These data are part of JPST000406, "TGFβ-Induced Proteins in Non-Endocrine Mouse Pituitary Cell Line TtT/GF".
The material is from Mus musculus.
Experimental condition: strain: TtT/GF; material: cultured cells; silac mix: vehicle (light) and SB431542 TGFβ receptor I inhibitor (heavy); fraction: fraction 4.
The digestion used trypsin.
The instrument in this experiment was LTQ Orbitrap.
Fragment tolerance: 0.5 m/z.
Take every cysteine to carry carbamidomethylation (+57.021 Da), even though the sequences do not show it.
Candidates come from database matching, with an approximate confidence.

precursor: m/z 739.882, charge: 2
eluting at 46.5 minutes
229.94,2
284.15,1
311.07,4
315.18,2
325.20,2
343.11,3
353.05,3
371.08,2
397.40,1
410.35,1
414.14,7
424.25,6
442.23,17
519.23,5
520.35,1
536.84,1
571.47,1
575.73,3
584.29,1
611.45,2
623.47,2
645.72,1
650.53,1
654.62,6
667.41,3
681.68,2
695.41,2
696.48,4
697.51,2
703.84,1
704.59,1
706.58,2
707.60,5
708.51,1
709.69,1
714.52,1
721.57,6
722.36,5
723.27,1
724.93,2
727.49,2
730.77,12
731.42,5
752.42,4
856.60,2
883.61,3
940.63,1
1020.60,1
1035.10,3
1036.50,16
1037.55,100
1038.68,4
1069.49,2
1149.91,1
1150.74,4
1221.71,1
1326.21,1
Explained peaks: 311.07 b4-H2O; 414.14 a5; 424.25 b5-H2O; 442.23 b5; 519.23 y9 2+; 575.73 y10 2+; 611.45 y11 2+; 730.77 precursor-H2O 2+; 752.42 y6; 883.61 y7; 1037.55 y9; 1038.68 y9 isotope; 1069.49 b11; 1150.74 y10
Best match: VASALPGMENVQEK[+6.0201], probability 0.99
Modified residues: a heavy SILAC label on K14; Chemical formula: C56[13C]6H105N17O22S; Calculated mass: 1477.7542 Da; Explained intensity: 62%; Protein match: Ras-related protein Rab-6B (Rab6b, P61294); Order taken from the database: V1-S3, P6-G7, E9-V11, Q12-K14